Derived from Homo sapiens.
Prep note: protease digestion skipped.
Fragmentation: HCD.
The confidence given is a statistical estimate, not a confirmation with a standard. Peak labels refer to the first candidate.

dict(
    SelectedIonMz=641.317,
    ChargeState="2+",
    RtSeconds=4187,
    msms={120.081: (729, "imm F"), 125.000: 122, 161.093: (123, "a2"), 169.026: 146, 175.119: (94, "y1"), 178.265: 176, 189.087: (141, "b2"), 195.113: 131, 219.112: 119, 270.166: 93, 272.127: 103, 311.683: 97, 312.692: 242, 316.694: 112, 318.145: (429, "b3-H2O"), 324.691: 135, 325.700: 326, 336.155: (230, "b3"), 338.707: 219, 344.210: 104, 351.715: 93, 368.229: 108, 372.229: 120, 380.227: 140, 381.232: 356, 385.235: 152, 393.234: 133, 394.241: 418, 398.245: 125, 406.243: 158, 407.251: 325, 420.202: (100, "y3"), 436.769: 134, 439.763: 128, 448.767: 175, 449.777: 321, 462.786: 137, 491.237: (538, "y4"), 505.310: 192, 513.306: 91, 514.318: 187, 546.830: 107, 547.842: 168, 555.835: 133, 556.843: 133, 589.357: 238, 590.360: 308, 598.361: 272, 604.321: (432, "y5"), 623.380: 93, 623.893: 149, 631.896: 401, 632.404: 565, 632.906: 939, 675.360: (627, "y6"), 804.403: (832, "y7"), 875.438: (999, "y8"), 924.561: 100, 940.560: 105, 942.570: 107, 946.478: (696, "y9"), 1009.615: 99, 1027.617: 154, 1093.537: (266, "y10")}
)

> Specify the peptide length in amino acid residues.
12 residues.

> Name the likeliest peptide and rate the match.
TSFAAEAIAMNR 0.99

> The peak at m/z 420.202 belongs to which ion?
The peak at m/z 420.202 comes from y3, that is, the last 3 residues (MNR), charge 1+.

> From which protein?
MAP kinase-interacting serine/threonine-protein kinase 2 (MKNK2, Q9HBH9), residues 393 to 404.